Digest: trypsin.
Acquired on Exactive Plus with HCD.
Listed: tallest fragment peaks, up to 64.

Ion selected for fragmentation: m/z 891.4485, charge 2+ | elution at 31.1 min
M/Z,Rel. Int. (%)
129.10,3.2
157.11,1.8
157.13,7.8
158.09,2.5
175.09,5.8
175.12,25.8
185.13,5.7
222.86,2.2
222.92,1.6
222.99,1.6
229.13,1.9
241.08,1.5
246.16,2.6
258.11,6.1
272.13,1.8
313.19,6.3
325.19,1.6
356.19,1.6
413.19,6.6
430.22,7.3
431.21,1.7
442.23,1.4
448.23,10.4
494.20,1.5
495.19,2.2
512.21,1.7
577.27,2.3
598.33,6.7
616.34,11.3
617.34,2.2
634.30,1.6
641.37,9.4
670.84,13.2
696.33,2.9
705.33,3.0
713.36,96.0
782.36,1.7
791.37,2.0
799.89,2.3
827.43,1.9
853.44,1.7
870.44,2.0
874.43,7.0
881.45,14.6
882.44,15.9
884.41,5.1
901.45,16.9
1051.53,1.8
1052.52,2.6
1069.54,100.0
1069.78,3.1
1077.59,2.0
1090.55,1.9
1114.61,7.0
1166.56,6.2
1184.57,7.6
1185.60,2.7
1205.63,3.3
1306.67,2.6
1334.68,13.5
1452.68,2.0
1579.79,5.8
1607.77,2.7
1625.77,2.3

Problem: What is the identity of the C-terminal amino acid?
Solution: Arginine, symbol R.

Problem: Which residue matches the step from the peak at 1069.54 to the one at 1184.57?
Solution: Observed 115.03, residue mass 115.03, matched to aspartate (D).

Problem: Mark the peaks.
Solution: 175.12 y1 +R; 246.16 y2 +A; 448.23 y3 +W(ox); 577.27 y4 +E; 705.33 y5 +Q; 901.45 y7 +PV; 1069.54 y9 +PA; 1184.57 y10 +D; 670.84 y11++ +R; 185.13 b2 +AI; 313.19 b3 +Q; 442.23 b4 +E; 598.33 b5 +R; 713.36 b6 +D; 881.45 b8 +PA; 1205.63 b11 +PVQ; 1334.68 b12 +E; 1607.77 b14 +W(ox)A; 157.11 y1-H2O; 158.09 y1-NH3; 229.13 y2-NH3; 430.22 y3-H2O; 1051.53 y9-H2O; 1052.52 y9-NH3; 1166.56 y10-H2O; 1452.68 y12-NH3; 696.33 b6-NH3; 157.13 a2; 1306.67 a12; 1579.79 a14; 882.44 prec-H2O++; 258.11 internal QE; 272.13 internal RD; 325.19 internal PVQ

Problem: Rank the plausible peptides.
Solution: AIQERDPAPVQEW(ox)AR
Conf.: 90%
Competing matches: -

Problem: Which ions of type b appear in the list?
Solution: b2, b3, b4, b5, b6, b8, b11, b12 and b14.

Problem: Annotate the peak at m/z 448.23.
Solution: The signal at m/z 448.23 corresponds to y3, namely the last 3 residues (WAR), charge 1+.

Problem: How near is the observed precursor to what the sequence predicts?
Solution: -1.8 ppm, based on a calculated m/z of 891.4501.

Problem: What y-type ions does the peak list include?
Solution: y1, y2, y3, y4, y5, y7, y9, y10 and y11.